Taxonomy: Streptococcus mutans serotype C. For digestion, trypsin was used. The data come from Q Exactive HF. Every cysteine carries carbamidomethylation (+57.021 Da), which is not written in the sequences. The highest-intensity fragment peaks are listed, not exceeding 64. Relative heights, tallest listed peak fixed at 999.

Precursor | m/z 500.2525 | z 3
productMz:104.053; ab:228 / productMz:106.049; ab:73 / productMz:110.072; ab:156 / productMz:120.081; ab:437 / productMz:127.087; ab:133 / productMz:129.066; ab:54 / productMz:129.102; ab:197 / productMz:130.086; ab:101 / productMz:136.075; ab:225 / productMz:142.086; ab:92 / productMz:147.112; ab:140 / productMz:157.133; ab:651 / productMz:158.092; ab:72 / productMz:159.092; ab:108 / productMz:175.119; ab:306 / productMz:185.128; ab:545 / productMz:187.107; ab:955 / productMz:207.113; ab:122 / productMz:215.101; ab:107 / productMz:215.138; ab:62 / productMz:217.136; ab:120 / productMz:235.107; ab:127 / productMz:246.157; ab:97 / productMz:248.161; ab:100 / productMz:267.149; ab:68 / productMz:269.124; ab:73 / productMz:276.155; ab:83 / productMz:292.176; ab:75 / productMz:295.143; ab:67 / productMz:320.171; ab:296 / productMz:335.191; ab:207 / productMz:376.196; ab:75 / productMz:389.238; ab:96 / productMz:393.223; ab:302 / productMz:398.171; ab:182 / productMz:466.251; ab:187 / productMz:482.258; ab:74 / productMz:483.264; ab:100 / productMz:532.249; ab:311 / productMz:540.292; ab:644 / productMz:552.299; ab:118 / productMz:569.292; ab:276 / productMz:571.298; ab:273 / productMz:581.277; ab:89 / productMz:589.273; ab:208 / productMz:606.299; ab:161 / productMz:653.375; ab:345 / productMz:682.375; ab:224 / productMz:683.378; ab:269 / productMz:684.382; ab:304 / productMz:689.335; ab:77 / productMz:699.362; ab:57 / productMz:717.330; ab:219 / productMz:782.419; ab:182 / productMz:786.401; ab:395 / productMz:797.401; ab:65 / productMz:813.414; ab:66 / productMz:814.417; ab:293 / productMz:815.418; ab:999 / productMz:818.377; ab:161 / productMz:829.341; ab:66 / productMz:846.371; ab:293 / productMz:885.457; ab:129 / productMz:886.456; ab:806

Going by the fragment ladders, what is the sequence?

For the precursor at m/z 500.2525 in charge state 3+, the neutral mass is 1497.736 Da.

With water plus a proton (19.018) as the starting point, the y ladder from the C-terminus reads:
y1 175.119: +156.101 = R
y2 246.157: +71.038 = A
y3 393.223: +147.066 = F
y4 540.292: +147.069 = F
y5 653.375: +113.083 = L/I
y6 782.419: +129.044 = E
MH+ exceeds the last y ion by 716.32, corresponding to a gap, not read here

b series | from N-terminus | start H+ (1.007):
b2 320.171: +319.164 = maybe R + Y; order not shown
b4 532.249: +212.078 = maybe D + P; order not shown
b5 589.273: +57.024 = G
b6 717.330: +128.057 = Q
b7 846.371: +129.041 = E

From these steps alone: [319.164][212.078]GQELFFAR. I and L are not distinguished.

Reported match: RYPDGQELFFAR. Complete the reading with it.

Gap 319.164 -> RY (319.164)
Gap 212.078 -> PD (212.080)
Its calculated mass is 1497.736 Da, and the precursor gives 1497.736.

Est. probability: 0.99
Fragment assignments: {"y1+": 175.119, "y2+": 246.157, "y3+": 393.223, "y4+": 540.292, "y5+": 653.375, "y6+": 782.419, "b2+": 320.171, "b4+": 532.249, "b5+": 589.273, "b5++": 295.143, "b6+": 717.330, "b7+": 846.371, "y1-NH3+": 158.092, "y3-NH3+": 376.196, "b7-NH3+": 829.341, "a2+": 292.176, "a6+": 689.335, "a7+": 818.377, "Imm-F": 120.081, "Imm-Y": 136.075}
Likely also present: IAMLSFSTK, charge 2, m/z 499.27; its peaks: y1+ 147.112, b2+ 185.128, y2+ 248.161, y3+ 335.191, y4+ 482.258, y5+ 569.292, y6+ 682.375, y7+ 813.414